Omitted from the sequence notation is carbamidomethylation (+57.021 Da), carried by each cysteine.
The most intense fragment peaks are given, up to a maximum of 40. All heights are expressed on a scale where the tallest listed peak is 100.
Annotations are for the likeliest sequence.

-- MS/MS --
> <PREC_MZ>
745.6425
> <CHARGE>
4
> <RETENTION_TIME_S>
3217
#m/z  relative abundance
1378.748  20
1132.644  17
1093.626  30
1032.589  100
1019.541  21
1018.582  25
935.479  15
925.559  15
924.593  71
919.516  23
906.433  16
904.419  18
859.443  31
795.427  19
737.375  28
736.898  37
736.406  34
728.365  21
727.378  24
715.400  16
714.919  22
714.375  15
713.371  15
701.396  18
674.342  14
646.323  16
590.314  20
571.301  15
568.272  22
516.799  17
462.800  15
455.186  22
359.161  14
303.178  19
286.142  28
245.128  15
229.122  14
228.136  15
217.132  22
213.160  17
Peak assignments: 245.128 y_4-NH3 2+ | 859.443 y_9
Putative IDs:
#1 DVNLRPEQLGDICVGNVLQPGAGAIM(+15.99)AR | tentative, 60%

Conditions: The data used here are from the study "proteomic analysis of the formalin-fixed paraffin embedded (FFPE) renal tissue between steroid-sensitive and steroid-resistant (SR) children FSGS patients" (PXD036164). In terms of species, the sample is from Homo sapiens. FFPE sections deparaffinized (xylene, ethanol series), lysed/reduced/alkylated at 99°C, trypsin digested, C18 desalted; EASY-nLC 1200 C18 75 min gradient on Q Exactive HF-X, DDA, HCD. Conditions of this sample: material: kidney biopsy, formalin-fixed paraffin-embedded; clinical group: focal segmental glomerulosclerosis (children). Cleaved with trypsin. Precursor fragmentation: HCD.